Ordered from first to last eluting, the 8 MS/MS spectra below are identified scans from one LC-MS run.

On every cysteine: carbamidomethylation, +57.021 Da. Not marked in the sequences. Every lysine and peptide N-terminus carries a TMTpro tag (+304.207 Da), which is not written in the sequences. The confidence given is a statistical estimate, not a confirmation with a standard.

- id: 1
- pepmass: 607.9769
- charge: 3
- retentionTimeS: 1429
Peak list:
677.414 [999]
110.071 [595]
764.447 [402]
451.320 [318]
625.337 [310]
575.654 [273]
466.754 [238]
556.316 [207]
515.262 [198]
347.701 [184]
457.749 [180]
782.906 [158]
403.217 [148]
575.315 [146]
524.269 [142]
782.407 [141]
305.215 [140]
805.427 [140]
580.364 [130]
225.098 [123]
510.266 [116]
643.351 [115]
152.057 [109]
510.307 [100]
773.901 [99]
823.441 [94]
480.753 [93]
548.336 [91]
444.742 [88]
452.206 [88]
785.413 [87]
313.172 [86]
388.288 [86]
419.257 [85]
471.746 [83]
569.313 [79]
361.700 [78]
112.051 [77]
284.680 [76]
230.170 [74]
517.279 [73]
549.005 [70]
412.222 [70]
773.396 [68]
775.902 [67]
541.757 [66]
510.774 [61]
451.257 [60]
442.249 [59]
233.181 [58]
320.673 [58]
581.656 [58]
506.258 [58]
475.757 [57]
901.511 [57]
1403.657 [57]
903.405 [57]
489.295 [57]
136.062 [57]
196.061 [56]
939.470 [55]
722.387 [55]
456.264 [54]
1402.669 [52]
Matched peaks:
m/z 451.320: y1
m/z 580.364: y2
m/z 677.414: y3
m/z 764.447: y4
m/z 901.511: y5
m/z 451.257: y5 2+
m/z 1403.657: y9
m/z 419.257: b2
m/z 556.316: b3
m/z 442.249: y5-H2O 2+
m/z 625.337: b4-H3PO4
m/z 313.172: b4-H3PO4 2+
m/z 722.387: b5-H3PO4
m/z 361.700: b5-H3PO4 2+
m/z 823.441: b6-H3PO4
m/z 903.405: b6-H2O
m/z 412.222: b6-H3PO4 2+
m/z 452.206: b6-H2O 2+
m/z 480.753: b7-H3PO4 2+
m/z 524.269: b8-H3PO4 2+
m/z 575.315: precursor-H3PO4 3+
m/z 225.098: HS internal
m/z 110.071: imm H
m/z 305.215: tag ion
m/z 575.654: precursor-H3PO4 3+ isotope
Proposed sequence: GGHS(ph)PTHSPEK
Confidence in the match: confident, 99%
Could also be: n/a
Bond coverage: 7 of 10
Organism: Homo sapiens
Order taken from the database: G1-G2, S4-T6

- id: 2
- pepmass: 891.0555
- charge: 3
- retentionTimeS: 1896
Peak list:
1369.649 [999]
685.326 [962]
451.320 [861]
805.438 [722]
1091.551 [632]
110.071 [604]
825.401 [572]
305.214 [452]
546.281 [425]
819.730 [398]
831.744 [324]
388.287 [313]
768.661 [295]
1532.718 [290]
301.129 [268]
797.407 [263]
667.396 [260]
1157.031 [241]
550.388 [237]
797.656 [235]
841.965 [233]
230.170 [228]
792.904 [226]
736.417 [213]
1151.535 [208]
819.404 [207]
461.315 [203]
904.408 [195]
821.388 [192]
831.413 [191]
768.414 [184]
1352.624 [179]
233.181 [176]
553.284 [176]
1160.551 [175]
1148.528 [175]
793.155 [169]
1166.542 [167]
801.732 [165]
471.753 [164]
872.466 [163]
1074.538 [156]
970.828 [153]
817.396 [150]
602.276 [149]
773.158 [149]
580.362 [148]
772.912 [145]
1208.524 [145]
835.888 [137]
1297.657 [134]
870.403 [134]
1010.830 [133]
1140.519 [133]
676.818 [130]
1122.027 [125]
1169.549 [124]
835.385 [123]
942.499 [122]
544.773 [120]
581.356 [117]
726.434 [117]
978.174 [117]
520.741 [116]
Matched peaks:
m/z 451.320: y1
m/z 580.362: y2
m/z 667.396: y3
m/z 461.315: b1
m/z 726.434: b3
m/z 1091.551: b6
m/z 546.281: b6 2+
m/z 1369.649: b8
m/z 685.326: b8 2+
m/z 1532.718: b9
m/z 835.385: b10 2+
m/z 736.417: y4-H3PO4
m/z 520.741: y6-H3PO4 2+
m/z 602.276: y7-H3PO4 2+
m/z 581.356: b2-NH3
m/z 872.466: b4-NH3
m/z 1074.538: b6-NH3
m/z 1352.624: b8-NH3
m/z 676.818: b8-NH3 2+
m/z 301.129: YH internal
m/z 110.071: imm H
m/z 305.214: tag ion
m/z 835.888: b10 2+ isotope
Proposed sequence: RHQYSDYDYHS(ph)S(ph)SEK at M+1
Confidence in the match: probable, 95%
Could also be: n/a
Bond coverage: 9 of 14
Organism: Homo sapiens
Order taken from the database: H2-Q3, Y4-D6, Y7-D8

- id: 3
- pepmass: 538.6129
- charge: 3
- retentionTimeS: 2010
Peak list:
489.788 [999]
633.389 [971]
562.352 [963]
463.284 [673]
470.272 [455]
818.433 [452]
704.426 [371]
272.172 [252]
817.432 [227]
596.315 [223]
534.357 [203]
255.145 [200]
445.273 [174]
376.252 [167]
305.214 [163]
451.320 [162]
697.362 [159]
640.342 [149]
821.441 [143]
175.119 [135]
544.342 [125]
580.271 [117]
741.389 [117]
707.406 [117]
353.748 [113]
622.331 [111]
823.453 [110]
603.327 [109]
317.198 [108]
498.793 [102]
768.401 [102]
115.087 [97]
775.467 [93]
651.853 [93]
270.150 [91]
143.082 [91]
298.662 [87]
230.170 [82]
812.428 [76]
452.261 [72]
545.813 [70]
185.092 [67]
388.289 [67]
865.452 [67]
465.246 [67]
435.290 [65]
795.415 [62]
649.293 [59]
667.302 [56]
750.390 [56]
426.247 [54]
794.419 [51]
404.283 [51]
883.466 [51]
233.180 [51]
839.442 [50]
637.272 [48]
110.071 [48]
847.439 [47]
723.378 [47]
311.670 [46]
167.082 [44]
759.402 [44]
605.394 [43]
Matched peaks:
m/z 175.119: y1
m/z 272.172: y2
m/z 470.272: y4
m/z 637.272: y5
m/z 376.252: b1
m/z 463.284: b2
m/z 562.352: b3
m/z 633.389: b4
m/z 704.426: b5
m/z 775.467: b6
m/z 255.145: y2-NH3
m/z 452.261: y4-H2O
m/z 270.150: y5-H3PO4 2+
m/z 640.342: y6-H3PO4
m/z 741.389: y7-H3PO4
m/z 812.428: y8-H3PO4
m/z 883.466: y9-H3PO4
m/z 445.273: b2-H2O
m/z 544.342: b3-H2O
m/z 435.290: a2
m/z 534.357: a3
m/z 605.394: a4
m/z 115.087: AA-CO internal
m/z 143.082: AA internal
m/z 305.214: tag ion
Proposed sequence: ASVAAATTS(ph)PTPR
Confidence in the match: confident, 98%
Could also be: n/a
Bond coverage: 10 of 12
Organism: Homo sapiens
Order taken from the database: P10-T11

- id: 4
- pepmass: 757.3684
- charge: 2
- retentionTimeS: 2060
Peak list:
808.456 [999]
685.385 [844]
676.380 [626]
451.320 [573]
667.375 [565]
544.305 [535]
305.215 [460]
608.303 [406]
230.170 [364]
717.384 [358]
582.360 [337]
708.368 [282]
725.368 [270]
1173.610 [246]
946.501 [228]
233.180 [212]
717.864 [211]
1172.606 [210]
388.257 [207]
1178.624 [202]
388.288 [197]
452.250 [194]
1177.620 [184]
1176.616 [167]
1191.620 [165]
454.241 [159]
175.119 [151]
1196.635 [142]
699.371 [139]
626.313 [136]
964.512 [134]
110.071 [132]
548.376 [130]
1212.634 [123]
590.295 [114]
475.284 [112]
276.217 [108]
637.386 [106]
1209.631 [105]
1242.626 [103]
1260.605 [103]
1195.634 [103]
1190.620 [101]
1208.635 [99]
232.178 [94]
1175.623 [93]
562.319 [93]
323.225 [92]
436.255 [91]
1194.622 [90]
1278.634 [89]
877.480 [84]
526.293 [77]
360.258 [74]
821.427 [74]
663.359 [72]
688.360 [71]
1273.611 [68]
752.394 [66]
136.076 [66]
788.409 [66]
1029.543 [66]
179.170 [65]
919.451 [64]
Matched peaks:
m/z 451.320: y1
m/z 582.360: y2
m/z 808.456: y4
m/z 452.250: b1
m/z 877.480: y5-H3PO4
m/z 964.512: y6-H3PO4
m/z 475.284: b2-CH4SO
m/z 608.303: b3-H3PO4
m/z 708.368: precursor-H3PO4 2+
m/z 725.368: precursor-CH4SO 2+
m/z 305.215: tag ion
Proposed sequence: M(ox)SS(ph)PEMK
Confidence in the match: probable, 90%
Could also be: M(ox)S(ph)SPEMK - unlikely, 5%
Positional isomers that this scan does not fully resolve.
Bond coverage: 4 of 6
Organism: Homo sapiens
Order taken from the database: S2-S3, P4-E5

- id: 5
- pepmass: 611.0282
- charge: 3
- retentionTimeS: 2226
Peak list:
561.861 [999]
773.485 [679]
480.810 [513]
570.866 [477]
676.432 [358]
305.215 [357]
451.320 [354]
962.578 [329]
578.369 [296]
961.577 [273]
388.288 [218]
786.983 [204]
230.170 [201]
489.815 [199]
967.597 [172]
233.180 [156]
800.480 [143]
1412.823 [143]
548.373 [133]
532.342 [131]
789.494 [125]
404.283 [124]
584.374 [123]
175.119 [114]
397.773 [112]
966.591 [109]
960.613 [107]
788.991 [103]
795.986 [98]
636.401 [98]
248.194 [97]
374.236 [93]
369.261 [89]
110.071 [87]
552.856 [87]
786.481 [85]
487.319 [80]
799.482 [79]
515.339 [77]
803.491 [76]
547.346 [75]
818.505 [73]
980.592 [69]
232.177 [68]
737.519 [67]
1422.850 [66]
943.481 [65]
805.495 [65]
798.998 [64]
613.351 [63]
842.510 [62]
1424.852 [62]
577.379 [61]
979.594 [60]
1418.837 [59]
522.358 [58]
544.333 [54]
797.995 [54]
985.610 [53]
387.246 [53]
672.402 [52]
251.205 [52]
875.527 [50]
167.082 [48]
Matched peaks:
m/z 451.320: y1
m/z 522.358: y2
m/z 676.432: y4
m/z 773.485: y5
m/z 387.246: y5 2+
m/z 737.519: b1
m/z 369.261: b1 2+
m/z 397.773: b2 2+
m/z 842.510: y6-H3PO4
m/z 960.613: b4-H3PO4
m/z 480.810: b4-H3PO4 2+
m/z 578.369: precursor-H3PO4 3+
m/z 305.215: tag ion
Proposed sequence: KGPS(ph)PPGAK
Confidence in the match: confident, 99%
Could also be: n/a
Bond coverage: 6 of 8
Organism: Homo sapiens
Order taken from the database: P3-S4, P6-G7

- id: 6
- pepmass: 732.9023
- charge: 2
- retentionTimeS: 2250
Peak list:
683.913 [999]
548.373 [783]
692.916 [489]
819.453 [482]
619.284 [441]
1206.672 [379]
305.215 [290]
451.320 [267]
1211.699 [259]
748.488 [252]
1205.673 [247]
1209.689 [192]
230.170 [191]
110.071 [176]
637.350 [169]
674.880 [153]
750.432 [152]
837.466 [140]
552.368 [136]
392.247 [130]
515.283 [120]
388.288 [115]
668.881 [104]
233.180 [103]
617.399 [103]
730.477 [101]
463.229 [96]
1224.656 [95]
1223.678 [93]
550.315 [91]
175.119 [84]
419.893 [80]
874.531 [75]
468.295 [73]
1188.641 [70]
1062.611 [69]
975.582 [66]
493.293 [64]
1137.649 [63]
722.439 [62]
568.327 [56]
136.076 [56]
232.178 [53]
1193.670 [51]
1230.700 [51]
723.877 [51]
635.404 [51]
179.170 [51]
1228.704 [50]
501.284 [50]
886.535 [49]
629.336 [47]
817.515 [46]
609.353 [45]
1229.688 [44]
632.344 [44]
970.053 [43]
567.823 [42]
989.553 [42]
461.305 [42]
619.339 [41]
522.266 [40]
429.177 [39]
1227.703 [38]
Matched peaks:
m/z 451.320: y1
m/z 548.373: y2
m/z 392.247: b1
m/z 493.293: b2
m/z 550.315: b3
m/z 637.350: b4
m/z 750.432: b5
m/z 617.399: y3-H3PO4
m/z 730.477: y4-H3PO4
m/z 817.515: y5-H3PO4
m/z 874.531: y6-H3PO4
m/z 975.582: y7-H3PO4
m/z 619.339: b4-H2O
m/z 819.453: b6-H3PO4
m/z 609.353: a4
m/z 722.439: a5
m/z 683.913: precursor-H3PO4 2+
m/z 305.215: tag ion
Proposed sequence: STGSLS(ph)PK
Confidence in the match: confident, 98%
Could also be: n/a
Bond coverage: 7 of 7
Organism: Homo sapiens
Order taken from the database: none

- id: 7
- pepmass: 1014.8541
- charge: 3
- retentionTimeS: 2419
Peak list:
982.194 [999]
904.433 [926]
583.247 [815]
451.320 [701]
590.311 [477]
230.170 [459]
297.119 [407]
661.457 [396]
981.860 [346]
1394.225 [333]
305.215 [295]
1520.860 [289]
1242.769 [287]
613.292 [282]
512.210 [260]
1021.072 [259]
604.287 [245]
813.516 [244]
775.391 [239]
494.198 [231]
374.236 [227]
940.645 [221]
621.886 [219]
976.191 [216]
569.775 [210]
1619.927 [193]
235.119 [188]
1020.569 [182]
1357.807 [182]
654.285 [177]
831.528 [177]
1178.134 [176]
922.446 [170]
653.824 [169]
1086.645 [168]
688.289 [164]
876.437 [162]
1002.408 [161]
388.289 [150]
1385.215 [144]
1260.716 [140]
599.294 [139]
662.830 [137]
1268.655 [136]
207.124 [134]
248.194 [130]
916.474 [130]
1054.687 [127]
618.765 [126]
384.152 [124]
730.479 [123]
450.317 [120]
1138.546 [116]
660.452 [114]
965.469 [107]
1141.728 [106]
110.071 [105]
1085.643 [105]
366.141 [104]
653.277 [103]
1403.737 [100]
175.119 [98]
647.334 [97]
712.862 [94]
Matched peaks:
m/z 451.320: y1
m/z 940.645: y3
m/z 1054.687: y4
m/z 1141.728: y5
m/z 1242.769: y6
m/z 621.886: y6 2+
m/z 1357.807: y7
m/z 1520.860: y8
m/z 1619.927: y9
m/z 1020.569: y13 2+
m/z 688.289: b3
m/z 1002.408: b6
m/z 618.765: b8 2+
m/z 590.311: b3-H3PO4
m/z 647.334: b4-H3PO4
m/z 775.391: b5-H3PO4
m/z 904.433: b6-H3PO4
m/z 1138.546: b8-H3PO4
m/z 569.775: b8-H3PO4 2+
m/z 613.292: b9-H3PO4 2+
m/z 653.277: b9-H2O 2+
m/z 662.830: b10-H3PO4 2+
m/z 981.860: precursor-H3PO4 3+
m/z 207.124: PH-CO internal
m/z 235.119: PH internal
m/z 110.071: imm H
m/z 305.215: tag ion
m/z 982.194: precursor-H3PO4 3+ isotope
m/z 1021.072: y13 2+ isotope
Proposed sequence: S(ph)TDGQEPHSVVYDTSNGKK at M+1
Confidence in the match: probable, 95%
Could also be: n/a
Bond coverage: 11 of 18
Organism: Homo sapiens
Order taken from the database: S1-D3, G4-E6, P7-H8, S9-V10, G17-K18

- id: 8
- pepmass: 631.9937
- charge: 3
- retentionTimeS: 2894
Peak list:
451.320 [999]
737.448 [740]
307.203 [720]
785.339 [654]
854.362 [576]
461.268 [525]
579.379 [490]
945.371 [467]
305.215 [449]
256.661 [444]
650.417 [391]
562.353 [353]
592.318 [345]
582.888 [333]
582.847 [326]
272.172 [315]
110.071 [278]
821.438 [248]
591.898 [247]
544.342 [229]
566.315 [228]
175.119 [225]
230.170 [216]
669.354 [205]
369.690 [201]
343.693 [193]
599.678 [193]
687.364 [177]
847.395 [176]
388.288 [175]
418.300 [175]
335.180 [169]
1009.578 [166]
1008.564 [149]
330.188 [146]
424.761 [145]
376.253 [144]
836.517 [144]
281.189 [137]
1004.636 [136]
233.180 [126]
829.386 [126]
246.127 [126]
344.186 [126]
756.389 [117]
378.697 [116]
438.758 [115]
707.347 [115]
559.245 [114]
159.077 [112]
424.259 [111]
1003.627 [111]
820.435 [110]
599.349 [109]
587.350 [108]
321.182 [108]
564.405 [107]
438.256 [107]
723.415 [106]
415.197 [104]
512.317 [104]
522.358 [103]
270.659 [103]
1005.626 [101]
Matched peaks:
m/z 451.320: y1
m/z 579.379: y2
m/z 650.417: y3
m/z 737.448: y4
m/z 836.517: y5
m/z 559.245: b2
m/z 785.339: b4
m/z 945.371: b5
m/z 562.353: y2-NH3
m/z 461.268: b2-H3PO4
m/z 687.364: b4-H3PO4
m/z 847.395: b5-H3PO4
m/z 305.215: tag ion
Proposed sequence: SS(ph)PECLVSAQK
Confidence in the match: probable, 90%
Could also be: S(ph)SPECLVSAQK - unlikely, 10%
Positional isomers that this scan does not fully resolve.
Bond coverage: 8 of 10
Organism: Homo sapiens
Order taken from the database: S1-S2, P3-E4

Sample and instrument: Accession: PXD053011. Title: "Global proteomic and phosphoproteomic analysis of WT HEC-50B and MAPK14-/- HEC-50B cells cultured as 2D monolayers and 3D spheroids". Organism of origin: Homo sapiens. Sample details: strain: HEC-50B; material: cells; time: 12 days culture; extract: phosphopeptides (Fe-NTA enrichment); mixed conditions: wild type and MAPK14 knockout, 2D monolayer and 3D spheroid; fraction: 4. The digesting enzyme was trypsin. Precursors were fragmented using HCD; instrument: Orbitrap Exploris 480.